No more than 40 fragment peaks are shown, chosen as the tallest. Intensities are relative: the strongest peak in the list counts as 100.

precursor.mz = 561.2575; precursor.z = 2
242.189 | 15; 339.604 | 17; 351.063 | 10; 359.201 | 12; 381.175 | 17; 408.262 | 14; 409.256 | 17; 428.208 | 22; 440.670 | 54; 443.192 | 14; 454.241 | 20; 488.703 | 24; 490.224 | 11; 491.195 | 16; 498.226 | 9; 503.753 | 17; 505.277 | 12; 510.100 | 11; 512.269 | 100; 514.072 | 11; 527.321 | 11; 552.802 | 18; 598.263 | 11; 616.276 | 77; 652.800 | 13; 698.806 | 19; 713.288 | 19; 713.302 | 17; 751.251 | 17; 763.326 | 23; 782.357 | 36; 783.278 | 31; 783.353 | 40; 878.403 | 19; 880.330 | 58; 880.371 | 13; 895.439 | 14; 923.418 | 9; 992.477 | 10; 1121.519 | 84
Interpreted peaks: y3 +PDK 359.20 | y5 +PC[Carbamidomethyl] 616.28 | y6 +S[Phospho] 783.28 | y7 +P 880.33 | y7²⁺ 440.67 | b2 +KL 242.19 | b6 763.33 | y5-H2O 598.26 | y7-H3PO4 782.36 | y8-H3PO4 895.44 | y8-NH3²⁺ 488.70 | b4-H3PO4 408.26 | prec-H3PO4²⁺ 512.27 | prec 1121.52
Candidates, best first:
1. KLPS[Phospho]PC[Carbamidomethyl]PDK 99%
Modified residues: phosphorylation on S4 and carbamidomethylation on C6
Mass error: +1.5 ppm
Intensity explained: 57%
Backbone bonds with an ion: 4 of 8
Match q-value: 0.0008
Source protein: Separin (ESPL1, Q14674)
Residues: 1542-1550
Taxon: Homo sapiens
Residues the ladder does not order: K1-L2, P5-C6, P7-K9

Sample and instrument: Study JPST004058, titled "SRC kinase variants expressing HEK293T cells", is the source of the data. The sample was taken from Homo sapiens. Sample conditions: strain: HEK293T; material: cell lysate; extract: TiO2 phosphopeptide enrichment; genotype: GFP only (control). The peptides result from digestion with trypsin.